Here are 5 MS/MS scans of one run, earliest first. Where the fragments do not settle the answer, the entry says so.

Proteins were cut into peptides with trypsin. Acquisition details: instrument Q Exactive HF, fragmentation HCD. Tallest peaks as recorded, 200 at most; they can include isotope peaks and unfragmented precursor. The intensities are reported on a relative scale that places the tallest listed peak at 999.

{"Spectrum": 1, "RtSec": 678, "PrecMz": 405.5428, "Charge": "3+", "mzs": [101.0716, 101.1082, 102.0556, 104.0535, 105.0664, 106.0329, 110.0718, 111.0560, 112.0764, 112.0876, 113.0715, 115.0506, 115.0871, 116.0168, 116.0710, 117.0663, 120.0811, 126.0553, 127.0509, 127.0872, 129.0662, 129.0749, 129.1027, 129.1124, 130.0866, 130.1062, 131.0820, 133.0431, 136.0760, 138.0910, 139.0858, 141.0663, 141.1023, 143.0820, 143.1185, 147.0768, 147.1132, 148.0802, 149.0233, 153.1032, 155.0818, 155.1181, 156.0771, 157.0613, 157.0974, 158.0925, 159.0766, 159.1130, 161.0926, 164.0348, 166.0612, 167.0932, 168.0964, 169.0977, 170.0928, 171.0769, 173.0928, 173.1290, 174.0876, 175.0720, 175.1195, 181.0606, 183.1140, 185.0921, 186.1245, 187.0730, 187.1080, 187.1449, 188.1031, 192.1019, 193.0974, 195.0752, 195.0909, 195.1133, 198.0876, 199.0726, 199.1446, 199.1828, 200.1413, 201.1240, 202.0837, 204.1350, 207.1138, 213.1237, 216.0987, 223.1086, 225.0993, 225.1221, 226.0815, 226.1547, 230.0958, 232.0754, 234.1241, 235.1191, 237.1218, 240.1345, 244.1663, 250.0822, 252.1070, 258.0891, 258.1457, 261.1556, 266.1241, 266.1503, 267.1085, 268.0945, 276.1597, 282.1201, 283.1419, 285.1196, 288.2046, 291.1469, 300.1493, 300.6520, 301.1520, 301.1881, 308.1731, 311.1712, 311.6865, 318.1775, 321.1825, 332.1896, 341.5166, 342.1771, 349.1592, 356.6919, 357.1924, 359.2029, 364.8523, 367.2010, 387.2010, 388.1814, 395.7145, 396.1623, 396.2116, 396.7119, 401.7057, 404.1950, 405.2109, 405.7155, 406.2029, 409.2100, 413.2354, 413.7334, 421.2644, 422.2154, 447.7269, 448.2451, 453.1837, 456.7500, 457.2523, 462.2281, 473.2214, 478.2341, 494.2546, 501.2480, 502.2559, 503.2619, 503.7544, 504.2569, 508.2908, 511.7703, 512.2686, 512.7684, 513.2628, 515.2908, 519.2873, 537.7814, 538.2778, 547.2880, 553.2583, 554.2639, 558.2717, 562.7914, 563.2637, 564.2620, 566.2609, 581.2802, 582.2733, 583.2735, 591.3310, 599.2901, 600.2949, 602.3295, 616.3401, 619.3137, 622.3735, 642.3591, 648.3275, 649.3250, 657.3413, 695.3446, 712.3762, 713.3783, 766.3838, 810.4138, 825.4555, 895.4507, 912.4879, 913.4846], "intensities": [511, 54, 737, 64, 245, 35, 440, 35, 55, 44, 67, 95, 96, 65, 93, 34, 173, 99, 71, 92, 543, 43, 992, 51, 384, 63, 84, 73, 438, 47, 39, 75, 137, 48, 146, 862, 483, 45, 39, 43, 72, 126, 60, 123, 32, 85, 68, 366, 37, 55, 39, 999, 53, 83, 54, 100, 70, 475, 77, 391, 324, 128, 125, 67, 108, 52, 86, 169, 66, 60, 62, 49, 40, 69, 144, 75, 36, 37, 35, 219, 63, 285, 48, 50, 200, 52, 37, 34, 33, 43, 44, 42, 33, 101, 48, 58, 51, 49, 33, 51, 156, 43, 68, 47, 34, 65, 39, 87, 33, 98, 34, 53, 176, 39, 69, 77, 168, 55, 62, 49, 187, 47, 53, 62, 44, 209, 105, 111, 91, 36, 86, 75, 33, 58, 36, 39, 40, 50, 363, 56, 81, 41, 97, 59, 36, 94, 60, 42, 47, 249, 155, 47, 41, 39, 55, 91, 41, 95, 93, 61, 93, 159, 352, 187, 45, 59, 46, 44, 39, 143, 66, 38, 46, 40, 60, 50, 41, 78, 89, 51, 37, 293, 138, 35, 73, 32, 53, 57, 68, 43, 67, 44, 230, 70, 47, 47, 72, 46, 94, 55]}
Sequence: SSQSLLH(cam)SNGK
Match confidence: 75%
Measured neutral mass: 1213.607 Da
What each peak is: 129.1027: y1-H2O+, 147.0768: a2+, 101.0716: Imm-Q, 147.1132: y1+, 110.0718: Imm-H, 175.0720: b2+, 130.0866: y1-NH3+, 512.2686: y9-NH3++, 599.2901: y5+, 204.1350: y2+, 456.7500: y8++, 712.3762: y6+, 356.6919: y6++, 512.7684: y9-NH3++ M+1, 300.1493: y5++, 511.7703: y9-H2O++, 457.2523: y8++ M+1, 600.2949: y5+ M+1, 157.0613: b2-H2O+, 186.1245: y2-H2O+, 357.1924: y6++ M+1, 285.1196: b3-H2O+, 413.2354: y7++, 912.4879: y8+, 508.2908: internal SLLH(cam), 187.1080: y2-NH3+, 387.2010: y4-H2O+, 581.2802: y5-H2O+, 388.1814: y4-NH3+, 825.4555: y7+, 713.3783: y6+ M+1, 130.1062: y1-H2O+ M+1, 413.7334: y7++ M+1, 396.1623: internal H(cam)SN, 913.4846: y8+ M+1, 101.1082: Imm-K, 291.1469: y5-H2O++, 318.1775: y3+, 453.1837: internal H(cam)SNG, 810.4138: b7+, 148.0802: a2+ M+1, 695.3446: y6-NH3+, 300.6520: y5++ M+1

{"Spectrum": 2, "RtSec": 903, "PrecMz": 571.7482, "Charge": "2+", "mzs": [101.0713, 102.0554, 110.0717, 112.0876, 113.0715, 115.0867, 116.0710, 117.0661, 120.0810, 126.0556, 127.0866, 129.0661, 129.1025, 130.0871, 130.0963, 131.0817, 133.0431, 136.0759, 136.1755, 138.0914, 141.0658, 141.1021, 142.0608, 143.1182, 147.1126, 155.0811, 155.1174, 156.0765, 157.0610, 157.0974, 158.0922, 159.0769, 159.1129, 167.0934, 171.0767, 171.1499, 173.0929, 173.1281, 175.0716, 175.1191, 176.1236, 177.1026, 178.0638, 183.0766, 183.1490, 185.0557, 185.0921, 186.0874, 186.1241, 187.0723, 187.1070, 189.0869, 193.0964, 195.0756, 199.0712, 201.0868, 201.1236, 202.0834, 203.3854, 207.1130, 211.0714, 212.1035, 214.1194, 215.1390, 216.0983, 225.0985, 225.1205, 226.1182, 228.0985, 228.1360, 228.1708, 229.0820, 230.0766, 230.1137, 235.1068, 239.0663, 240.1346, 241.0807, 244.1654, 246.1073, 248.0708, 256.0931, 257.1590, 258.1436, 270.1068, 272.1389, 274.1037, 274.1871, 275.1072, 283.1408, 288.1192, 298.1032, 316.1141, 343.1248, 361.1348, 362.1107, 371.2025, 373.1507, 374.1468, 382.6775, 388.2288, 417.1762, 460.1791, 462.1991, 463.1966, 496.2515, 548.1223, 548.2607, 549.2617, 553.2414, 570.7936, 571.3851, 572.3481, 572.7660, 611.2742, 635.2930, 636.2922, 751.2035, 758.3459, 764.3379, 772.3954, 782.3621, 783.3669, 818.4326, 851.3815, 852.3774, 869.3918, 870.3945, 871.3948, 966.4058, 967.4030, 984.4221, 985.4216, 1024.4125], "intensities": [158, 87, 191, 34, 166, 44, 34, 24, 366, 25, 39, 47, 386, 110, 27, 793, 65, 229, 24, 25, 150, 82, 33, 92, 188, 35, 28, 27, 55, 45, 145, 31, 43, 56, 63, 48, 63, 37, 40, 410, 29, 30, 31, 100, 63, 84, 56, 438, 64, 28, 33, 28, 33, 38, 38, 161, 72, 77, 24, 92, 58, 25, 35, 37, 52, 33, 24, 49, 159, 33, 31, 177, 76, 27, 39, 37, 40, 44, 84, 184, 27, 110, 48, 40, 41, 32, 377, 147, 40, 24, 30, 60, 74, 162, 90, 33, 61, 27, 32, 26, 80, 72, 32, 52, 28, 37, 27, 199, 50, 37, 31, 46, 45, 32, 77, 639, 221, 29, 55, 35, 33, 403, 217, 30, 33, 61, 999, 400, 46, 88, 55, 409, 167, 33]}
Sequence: (cam)-TDSFSC(cam)NVR
Match confidence: 80%
Measured neutral mass: 1141.482 Da
What each peak is: 869.3918: y7+, 131.0817: a1+, 635.2930: y5+, 175.1191: y1+, 984.4221: y8+, 782.3621: y6+, 870.3945: y7+ M+1, 274.1037: b2+, 120.0810: Imm-F, 636.2922: y5+ M+1, 783.3669: y6+ M+1, 548.2607: y4+, 246.1073: a2+, 985.4216: y8+ M+1, 343.1248: b3-H2O+, 274.1871: y2+, 158.0922: y1-NH3+, 256.0931: b2-H2O+, 207.1130: internal SF-CO, 361.1348: b3+, 966.4058: y8-H2O+, 388.2288: y3+, 133.0431: Imm-C(cam), 186.1241: internal NV-CO, 371.2025: y3-NH3+, 967.4030: y8-H2O+ M+1, 549.2617: y4+ M+1, 257.1590: y2-NH3+, 871.3948: y7+ M+2, 275.1072: b2+ M+1, 235.1068: internal SF, 214.1194: internal NV, 112.0876: Imm-R-NH3, 362.1107: internal SC(cam)N, 851.3815: y7-H2O+, 374.1468: internal C(cam)NV, 159.0769: b1+, 176.1236: y1+ M+1, 248.0708: internal SC(cam), 382.6775: y6-H2O++

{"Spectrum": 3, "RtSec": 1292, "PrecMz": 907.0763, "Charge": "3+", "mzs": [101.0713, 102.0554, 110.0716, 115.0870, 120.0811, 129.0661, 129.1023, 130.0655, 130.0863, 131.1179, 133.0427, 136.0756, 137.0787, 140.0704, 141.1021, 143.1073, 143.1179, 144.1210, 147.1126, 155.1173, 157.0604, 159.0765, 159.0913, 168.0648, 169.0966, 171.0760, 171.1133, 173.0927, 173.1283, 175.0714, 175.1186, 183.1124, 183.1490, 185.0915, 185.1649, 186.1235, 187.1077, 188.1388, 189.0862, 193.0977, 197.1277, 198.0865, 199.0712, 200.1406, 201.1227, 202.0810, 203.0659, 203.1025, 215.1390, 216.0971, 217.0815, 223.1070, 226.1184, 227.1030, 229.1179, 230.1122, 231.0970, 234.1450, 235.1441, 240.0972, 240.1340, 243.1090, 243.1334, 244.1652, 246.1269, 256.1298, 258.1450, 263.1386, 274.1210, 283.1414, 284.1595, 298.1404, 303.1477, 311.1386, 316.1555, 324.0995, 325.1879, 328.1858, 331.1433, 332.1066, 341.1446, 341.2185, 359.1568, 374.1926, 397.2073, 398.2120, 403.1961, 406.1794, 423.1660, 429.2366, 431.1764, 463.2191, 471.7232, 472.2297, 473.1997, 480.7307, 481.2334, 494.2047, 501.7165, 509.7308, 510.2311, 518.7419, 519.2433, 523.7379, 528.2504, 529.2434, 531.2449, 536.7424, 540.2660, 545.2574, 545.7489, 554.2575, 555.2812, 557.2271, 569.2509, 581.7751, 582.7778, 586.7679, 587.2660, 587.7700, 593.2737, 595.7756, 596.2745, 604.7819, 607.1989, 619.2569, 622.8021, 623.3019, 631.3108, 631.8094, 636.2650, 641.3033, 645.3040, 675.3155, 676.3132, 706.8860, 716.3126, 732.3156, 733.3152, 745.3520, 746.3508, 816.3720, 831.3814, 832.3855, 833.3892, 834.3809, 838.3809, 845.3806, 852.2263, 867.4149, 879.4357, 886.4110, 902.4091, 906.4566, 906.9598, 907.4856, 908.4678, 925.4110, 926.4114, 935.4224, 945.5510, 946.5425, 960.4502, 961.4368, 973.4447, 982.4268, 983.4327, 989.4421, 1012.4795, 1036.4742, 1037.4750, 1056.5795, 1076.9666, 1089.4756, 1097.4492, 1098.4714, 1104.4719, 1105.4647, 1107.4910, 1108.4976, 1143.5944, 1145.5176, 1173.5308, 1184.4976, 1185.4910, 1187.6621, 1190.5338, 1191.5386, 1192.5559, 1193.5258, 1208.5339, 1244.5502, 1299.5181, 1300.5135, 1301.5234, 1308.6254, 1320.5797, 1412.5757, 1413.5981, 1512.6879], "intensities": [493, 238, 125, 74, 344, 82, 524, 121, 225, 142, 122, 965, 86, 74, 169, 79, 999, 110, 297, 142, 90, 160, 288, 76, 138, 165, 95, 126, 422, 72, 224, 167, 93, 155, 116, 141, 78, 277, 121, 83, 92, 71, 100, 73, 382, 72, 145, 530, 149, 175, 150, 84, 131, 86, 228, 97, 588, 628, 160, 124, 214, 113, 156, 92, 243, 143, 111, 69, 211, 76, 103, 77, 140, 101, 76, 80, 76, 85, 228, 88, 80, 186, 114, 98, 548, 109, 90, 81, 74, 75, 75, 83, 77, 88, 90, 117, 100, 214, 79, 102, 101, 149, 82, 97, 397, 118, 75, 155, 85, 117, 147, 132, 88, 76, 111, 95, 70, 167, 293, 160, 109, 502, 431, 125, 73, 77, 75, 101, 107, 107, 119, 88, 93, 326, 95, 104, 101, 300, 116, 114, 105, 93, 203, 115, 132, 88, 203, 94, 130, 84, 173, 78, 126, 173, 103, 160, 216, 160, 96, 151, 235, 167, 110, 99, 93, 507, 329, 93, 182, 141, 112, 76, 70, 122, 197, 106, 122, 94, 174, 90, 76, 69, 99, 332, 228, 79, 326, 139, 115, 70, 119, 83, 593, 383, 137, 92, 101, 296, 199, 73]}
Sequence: TEQNYK(cam)NTATVLDSDGSYFMYSK
Match confidence: 75%
Measured neutral mass: 2718.207 Da
What each peak is: 136.0756: Imm-Y, 234.1450: y2+, 1299.5181: y11+, 231.0970: b2+, 397.2073: y3+, 203.1025: a2+, 129.1023: y1-H2O+, 982.4268: y8+, 595.7756: b10-H2O++, 101.0713: Imm-Q, 596.2745: b10-H2O++ M+1, 173.1283: internal TV-CO, 528.2504: y4+, 1300.5135: y11+ M+1, 201.1227: internal TV, 120.0811: Imm-F, 1184.4976: y10+, 983.4327: y8+ M+1, 1190.5338: b10-H2O+, 675.3155: y5+, 147.1126: y1+, 102.0554: Imm-E, 1185.4910: y10+ M+1, 229.1179: internal LD, 130.0863: y1-NH3+, 838.3809: y6+, 1097.4492: y9+, 216.0971: internal NT, 1107.4910: b9+, 183.1124: internal TV-H2O, 925.4110: y7+, 935.4224: b7+, 518.7419: b8++, 545.7489: b9-NH3++, 203.0659: internal DS, 1036.4742: b8+, 1191.5386: b10-H2O+ M+1, 1301.5234: y11+ M+2, 554.2575: b9++, 173.0927: internal TA, 604.7819: b10++, 636.2650: b5+, 545.2574: b9-H2O++, 359.1568: b3+, 243.1090: internal QN, 1037.4750: b8+ M+1, 398.2120: y3+ M+1, 509.7308: b8-H2O++, 510.2311: b8-H2O++ M+1, 311.1386: internal YF, 926.4114: y7+ M+1, 676.3132: y5+ M+1, 645.3040: b11-H2O++, 1108.4976: b9+ M+1, 473.1997: b4+, 137.0787: Imm-Y M+1, 328.1858: internal VLD, 519.2433: b8++ M+1, 341.1446: b3-H2O+, 283.1414: internal YF-CO, 431.1764: internal LDSD, 429.2366: internal TVLD, 175.0714: internal DS-CO, 198.0865: internal NT-H2O

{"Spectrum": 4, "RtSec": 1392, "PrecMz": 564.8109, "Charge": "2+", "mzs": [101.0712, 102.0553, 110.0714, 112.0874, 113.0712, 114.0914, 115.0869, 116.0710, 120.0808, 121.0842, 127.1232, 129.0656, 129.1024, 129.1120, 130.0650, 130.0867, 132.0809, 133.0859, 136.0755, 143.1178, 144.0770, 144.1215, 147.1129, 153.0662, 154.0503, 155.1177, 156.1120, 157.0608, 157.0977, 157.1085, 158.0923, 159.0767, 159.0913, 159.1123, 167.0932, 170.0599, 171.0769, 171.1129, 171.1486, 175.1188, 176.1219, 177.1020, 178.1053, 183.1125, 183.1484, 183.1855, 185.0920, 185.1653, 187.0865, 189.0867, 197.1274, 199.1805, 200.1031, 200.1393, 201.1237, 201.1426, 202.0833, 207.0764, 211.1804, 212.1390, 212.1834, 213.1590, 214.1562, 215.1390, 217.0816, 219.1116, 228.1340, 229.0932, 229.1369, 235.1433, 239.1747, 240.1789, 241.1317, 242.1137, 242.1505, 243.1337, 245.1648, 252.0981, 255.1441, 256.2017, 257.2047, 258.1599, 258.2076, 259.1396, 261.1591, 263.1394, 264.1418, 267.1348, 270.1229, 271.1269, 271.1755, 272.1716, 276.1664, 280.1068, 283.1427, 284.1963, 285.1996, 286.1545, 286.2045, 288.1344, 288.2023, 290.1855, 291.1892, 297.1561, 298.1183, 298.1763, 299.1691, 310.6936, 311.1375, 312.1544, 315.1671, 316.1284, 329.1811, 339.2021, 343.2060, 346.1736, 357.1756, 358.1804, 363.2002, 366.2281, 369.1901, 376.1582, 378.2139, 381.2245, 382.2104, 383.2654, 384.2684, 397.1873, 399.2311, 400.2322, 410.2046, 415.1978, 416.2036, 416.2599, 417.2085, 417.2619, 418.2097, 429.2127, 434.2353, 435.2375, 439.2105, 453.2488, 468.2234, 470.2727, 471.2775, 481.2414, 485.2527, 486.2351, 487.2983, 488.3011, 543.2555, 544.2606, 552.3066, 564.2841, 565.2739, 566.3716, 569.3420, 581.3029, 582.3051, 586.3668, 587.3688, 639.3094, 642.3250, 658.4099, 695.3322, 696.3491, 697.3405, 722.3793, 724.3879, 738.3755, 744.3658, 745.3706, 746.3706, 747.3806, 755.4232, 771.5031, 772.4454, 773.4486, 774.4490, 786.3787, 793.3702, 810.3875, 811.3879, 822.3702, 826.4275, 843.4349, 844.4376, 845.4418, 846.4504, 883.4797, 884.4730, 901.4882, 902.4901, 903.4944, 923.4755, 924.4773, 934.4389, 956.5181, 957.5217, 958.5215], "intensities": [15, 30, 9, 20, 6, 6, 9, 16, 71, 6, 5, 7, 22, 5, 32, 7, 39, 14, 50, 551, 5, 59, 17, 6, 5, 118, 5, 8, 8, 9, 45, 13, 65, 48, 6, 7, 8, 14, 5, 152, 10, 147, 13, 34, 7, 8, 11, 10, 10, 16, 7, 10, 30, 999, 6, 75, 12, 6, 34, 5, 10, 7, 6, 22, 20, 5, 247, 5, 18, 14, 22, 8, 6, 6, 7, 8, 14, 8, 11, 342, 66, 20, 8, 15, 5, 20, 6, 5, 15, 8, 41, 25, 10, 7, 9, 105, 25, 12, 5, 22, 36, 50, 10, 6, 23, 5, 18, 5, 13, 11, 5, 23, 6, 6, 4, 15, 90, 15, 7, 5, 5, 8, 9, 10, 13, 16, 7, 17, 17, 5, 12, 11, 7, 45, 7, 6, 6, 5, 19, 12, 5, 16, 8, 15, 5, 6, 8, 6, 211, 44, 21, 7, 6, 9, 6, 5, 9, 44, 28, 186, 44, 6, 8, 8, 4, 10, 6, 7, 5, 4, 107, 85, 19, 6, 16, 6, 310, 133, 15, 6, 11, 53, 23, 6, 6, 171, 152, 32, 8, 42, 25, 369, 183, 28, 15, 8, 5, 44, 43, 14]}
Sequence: (cam)-GLEWVAQIR
Match confidence: 70%
Measured neutral mass: 1127.607 Da
What each peak is: 200.1393: a2+, 143.1178: internal VA-CO, 901.4882: y7+, 772.4454: y6+, 228.1340: b2+, 487.2983: y4+, 586.3668: y5+, 902.4901: y7+ M+1, 175.1188: y1+, 773.4486: y6+ M+1, 357.1756: b3+, 201.1426: a2+ M+1, 159.0913: Imm-W, 144.1215: internal VA-CO M+1, 158.0923: y1-NH3+, 416.2599: y3+, 488.3011: y4+ M+1, 587.3688: y5+ M+1, 883.4797: y7-H2O+, 271.1755: y2-NH3+, 288.2023: y2+, 102.0553: Imm-E, 200.1031: internal AQ, 903.4944: y7+ M+2, 316.1284: internal EW, 298.1183: internal EW-H2O, 288.1344: internal EW-CO, 215.1390: internal LE-CO, 543.2555: b4+, 258.1599: internal WV-CO, 112.0874: Imm-R-NH3, 229.1369: b2+ M+1, 299.1691: internal VAQ, 399.2311: y3-NH3+, 397.1873: internal EWV-H2O, 755.4232: y6-NH3+, 358.1804: b3+ M+1, 101.0712: Imm-Q, 774.4490: y6+ M+2, 470.2727: y4-NH3+, 171.1129: internal VA, 286.1545: internal WV, 415.1978: internal EWV, 176.1219: y1+ M+1, 157.1085: y1-H2O+, 378.2139: y6-NH3++, 569.3420: y5-NH3+, 642.3250: b5+, 243.1337: internal LE, 485.2527: internal WVAQ, 544.2606: b4+ M+1, 242.1505: internal QI, 486.2351: internal EWVA, 329.1811: a3+, 417.2619: y3+ M+1, 214.1562: internal QI-CO, 471.2775: y4-NH3+ M+1, 400.2322: y3-NH3+ M+1, 129.1120: Imm-R, 429.2127: internal LEW

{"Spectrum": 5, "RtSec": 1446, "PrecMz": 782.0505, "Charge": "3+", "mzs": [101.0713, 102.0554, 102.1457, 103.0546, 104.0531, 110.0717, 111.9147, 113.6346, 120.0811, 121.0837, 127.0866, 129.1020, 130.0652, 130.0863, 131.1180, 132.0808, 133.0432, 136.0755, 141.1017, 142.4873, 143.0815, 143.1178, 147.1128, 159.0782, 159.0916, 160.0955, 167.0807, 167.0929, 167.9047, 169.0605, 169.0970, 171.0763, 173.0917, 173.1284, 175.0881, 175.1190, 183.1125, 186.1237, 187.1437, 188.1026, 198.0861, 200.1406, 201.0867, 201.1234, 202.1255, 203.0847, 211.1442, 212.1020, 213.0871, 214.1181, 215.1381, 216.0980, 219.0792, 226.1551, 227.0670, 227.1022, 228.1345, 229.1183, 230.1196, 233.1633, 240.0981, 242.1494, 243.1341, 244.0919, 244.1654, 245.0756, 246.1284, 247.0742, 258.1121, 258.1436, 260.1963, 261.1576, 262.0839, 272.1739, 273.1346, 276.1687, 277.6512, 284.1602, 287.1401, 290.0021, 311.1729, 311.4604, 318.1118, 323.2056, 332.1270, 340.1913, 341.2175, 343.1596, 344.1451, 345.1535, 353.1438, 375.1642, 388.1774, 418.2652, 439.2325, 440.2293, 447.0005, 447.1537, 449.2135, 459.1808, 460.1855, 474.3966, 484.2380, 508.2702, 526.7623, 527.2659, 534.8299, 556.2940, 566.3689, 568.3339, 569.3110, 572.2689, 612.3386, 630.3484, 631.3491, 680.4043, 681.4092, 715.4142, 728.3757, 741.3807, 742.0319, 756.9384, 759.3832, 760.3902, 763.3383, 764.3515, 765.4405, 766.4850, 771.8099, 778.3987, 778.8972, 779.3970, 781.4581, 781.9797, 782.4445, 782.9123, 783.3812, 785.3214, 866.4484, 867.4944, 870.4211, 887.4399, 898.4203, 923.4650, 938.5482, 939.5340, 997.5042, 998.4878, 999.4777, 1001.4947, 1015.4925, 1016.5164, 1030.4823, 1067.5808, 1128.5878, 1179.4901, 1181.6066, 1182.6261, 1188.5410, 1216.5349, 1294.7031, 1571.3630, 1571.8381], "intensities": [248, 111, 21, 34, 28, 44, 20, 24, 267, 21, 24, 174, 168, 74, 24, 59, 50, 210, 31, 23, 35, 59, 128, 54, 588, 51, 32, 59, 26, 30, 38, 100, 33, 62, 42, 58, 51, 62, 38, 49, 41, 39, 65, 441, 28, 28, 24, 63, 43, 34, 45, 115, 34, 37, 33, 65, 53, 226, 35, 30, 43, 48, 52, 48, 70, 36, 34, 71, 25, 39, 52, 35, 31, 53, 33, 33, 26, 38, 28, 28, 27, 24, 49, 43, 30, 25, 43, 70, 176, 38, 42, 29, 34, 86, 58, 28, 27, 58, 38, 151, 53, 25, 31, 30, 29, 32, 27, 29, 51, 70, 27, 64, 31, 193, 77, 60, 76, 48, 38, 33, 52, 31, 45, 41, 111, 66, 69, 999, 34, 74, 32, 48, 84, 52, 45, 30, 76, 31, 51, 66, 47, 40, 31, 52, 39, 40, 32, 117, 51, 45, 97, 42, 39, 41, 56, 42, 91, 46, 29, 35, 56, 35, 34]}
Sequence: (cam)-ASQDIGSSLNWLQQEPDGTIK
Match confidence: 75%
Measured neutral mass: 2343.130 Da
What each peak is: 159.0916: Imm-W, 201.1234: y4-NH3++, 101.0713: a1+, 630.3484: y6+, 129.1020: y1-H2O+, 459.1808: b4+, 147.1128: y1+, 998.4878: y9-NH3+, 216.0980: b2+, 102.0554: Imm-E, 1015.4925: y9+, 418.2652: y4+, 631.3491: y6+ M+1, 130.0863: y1-NH3+, 572.2689: b5+, 1128.5878: y10+, 460.1855: b4+ M+1, 260.1963: y2+, 160.0955: Imm-W M+1, 188.1026: a2+, 870.4211: y8-NH3+, 759.3832: y7+, 760.3902: y7+ M+1, 198.0861: b2-H2O+, 887.4399: y8+, 258.1436: y5-H2O++, 1030.4823: b10+, 1216.5349: b11+, 741.3807: y7-H2O+, 997.5042: y9-H2O+, 612.3386: y6-H2O+, 898.4203: b9-H2O+, 484.2380: internal PDGTI, 556.2940: y10-NH3++